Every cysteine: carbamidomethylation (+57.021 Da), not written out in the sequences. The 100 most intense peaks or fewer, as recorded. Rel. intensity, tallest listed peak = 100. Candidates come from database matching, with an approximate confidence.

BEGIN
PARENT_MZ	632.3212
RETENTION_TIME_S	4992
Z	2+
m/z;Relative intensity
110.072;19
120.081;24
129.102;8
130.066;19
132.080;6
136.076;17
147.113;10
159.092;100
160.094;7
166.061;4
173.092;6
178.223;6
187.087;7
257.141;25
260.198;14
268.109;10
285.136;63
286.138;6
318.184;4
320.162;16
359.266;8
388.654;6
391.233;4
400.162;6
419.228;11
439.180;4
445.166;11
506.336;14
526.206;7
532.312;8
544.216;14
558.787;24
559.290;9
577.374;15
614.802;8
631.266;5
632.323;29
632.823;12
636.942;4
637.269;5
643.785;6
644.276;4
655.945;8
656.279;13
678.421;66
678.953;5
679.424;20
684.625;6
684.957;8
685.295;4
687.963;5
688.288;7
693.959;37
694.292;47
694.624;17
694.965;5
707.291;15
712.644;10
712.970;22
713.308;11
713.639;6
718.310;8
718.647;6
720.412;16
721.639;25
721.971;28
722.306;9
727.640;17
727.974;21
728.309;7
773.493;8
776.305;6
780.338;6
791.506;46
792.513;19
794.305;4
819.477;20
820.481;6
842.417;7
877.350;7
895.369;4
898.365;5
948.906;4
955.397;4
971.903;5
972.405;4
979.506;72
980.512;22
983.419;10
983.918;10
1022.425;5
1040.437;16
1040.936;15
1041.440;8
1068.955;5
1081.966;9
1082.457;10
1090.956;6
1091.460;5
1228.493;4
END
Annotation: y_6+ at 720.412; y_7+ +V at 819.477; y_8+ +C at 979.506; y_9++ +H at 558.787; b_2+ +FH at 285.136; b_3+ +C at 445.166; a_2+ at 257.141; prec++ at 632.323; immonium H at 110.072; immonium F at 120.081; b_2+ iso1 at 286.138; y_9++ iso1 at 559.290; prec++ iso1 at 632.823; y_7+ iso1 at 820.481; y_8+ iso1 at 980.512
Top hit: FHCVSFTLPR
Conf.: 0.99
PTMs: only the fixed ones
Chemical formula: C58H86N16O14S
Mass error: +3.8 ppm
Bonds covered: 4 of 9
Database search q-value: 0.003
Protein: Alpha-2-macroglobulin (A2M, Q7SIH1)
Taxon: Bos taurus
Cleavage: one end was not made by the enzyme

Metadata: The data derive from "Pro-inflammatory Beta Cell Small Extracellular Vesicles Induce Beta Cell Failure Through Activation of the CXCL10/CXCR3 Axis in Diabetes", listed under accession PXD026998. Sample: Mus musculus. Sample conditions: strain: MIN6; material: small extracellular vesicles from beta cells; treatment: pro-inflammatory cytokines. Protein cleavage by trypsin. Fragmentation was carried out by HCD, with Orbitrap Fusion Lumos as the instrument.